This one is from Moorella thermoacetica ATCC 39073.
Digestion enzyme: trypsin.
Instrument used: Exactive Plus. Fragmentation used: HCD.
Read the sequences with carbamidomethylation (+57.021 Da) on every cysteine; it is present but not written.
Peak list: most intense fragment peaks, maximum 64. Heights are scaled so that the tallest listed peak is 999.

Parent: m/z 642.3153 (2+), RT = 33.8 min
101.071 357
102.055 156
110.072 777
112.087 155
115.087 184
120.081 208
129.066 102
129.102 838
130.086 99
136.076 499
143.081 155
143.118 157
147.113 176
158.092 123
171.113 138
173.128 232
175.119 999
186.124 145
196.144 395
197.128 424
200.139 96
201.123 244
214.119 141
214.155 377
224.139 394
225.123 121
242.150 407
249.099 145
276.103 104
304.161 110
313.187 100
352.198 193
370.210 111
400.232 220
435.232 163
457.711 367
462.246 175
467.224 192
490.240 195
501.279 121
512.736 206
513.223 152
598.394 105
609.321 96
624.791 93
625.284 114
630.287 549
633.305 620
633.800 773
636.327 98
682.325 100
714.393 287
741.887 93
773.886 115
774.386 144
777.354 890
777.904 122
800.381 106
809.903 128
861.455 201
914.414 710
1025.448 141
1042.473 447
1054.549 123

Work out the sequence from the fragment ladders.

With m/z 642.3153 and charge 2+, the precursor has a neutral mass of 1282.616 Da.

Reading from the C-terminal end, the y series starts at water plus a proton (19.018):
y1 175.119: +156.101 = R
y2 304.161: +129.042 = E
y3 467.224: +163.063 = Y
y4 630.287: +163.063 = Y
y5 777.354: +147.067 = F
y6 914.414: +137.060 = H
y7 1042.473: +128.059 = Q
From: last y ion; to: whole peptide (MH+); difference: 241.15 = a gap that may be L/I + Q (this step gives no order)

b ladder as read from the N-terminus, with a proton (1.007) as the base:
b2 242.150: +241.143 = a gap that may be L/I + Q (this step gives no order)
b3 370.210: +128.060 = Q

These steps get as far as {241.143}QHFYYER, leaving the gaps open.

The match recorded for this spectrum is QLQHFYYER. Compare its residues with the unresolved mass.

241.143: QL, 241.143 by calculation
Calculated mass 1282.609 Da; observed 1282.616 Da.

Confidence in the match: 0.90
Identified fragments:
a1: 101.071
immonium E: 102.055
immonium H: 110.072
immonium R-17: 112.087
immonium F: 120.081
immonium Y: 136.076
y1-17: 158.092
y1: 175.119
a2: 214.155
b2-18: 224.139
b2-17: 225.123
b2: 242.150
y2: 304.161
b3-18: 352.198
b3: 370.210
y6^2: 457.711
y3: 467.224
b4-17: 490.240
y7-18^2: 512.736
y7-17^2: 513.223
y4: 630.287
prec-18^2: 633.305
prec-17^2: 633.800
b5-18: 636.327
y5: 777.354
y6: 914.414
y7-17: 1025.448
y7: 1042.473
Likely interfering peptide: AGM[Oxidation]M[Oxidation]FGGVTPGAR, charge 2, m/z 642.30; its peaks: b2 129.066, b3 276.103, y4 400.232, y5 501.279, y8 714.393, y9 861.455